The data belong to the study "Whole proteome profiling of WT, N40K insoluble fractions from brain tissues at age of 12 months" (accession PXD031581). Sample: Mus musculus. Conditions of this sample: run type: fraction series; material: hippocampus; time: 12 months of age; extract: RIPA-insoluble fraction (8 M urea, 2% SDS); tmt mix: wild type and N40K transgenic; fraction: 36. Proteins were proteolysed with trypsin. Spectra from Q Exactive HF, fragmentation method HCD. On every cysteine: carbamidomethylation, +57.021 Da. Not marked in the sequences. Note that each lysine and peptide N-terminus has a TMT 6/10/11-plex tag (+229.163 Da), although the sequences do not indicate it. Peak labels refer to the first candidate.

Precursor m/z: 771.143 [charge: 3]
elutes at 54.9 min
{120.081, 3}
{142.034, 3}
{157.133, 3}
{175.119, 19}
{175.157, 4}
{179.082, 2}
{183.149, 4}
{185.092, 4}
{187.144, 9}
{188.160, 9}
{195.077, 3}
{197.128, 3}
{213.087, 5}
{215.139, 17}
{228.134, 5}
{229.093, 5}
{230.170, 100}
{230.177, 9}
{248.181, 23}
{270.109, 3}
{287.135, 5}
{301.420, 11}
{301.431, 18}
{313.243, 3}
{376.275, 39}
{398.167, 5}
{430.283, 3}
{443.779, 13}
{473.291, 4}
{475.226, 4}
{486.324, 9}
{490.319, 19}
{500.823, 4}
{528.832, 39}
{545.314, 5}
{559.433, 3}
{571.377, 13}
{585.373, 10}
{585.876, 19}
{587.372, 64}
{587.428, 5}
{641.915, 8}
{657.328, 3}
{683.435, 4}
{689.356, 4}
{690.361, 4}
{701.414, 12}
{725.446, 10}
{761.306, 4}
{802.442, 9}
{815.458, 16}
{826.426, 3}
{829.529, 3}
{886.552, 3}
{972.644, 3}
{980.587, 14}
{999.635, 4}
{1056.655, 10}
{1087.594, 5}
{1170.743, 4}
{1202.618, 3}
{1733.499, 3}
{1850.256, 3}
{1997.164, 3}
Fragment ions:
ion	m/z
y(1) +K	376.275
y(2) +N	490.319
y(3) +P	587.372
y(4) +N	701.414
y(5) +N	815.458
b(1) +K	587.428
b(3) +QN	829.529
b(4) +G	886.552
b(4)++	443.779
b(5) +I	999.635
b(6) +G	1056.655
b(6)++	528.832
b(7)++ +I	585.373
b(8)++ +L	641.915
y(2)-NH3	473.291
b(9)-H2O++	683.435
a(1)	559.433
internal GIG	228.134
whole tag	230.170
Likeliest peptide: KQNGIGILTLNNPNK
Probability: 0.99
Other contenders: none in contention
Modified residues: only the fixed ones; Intensity explained: 55%; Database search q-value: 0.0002; Taxon: Mus musculus; Precursor neutral mass: 2310.407 Da; Order not fixed by the main ion series: Q2-N3, T9-L10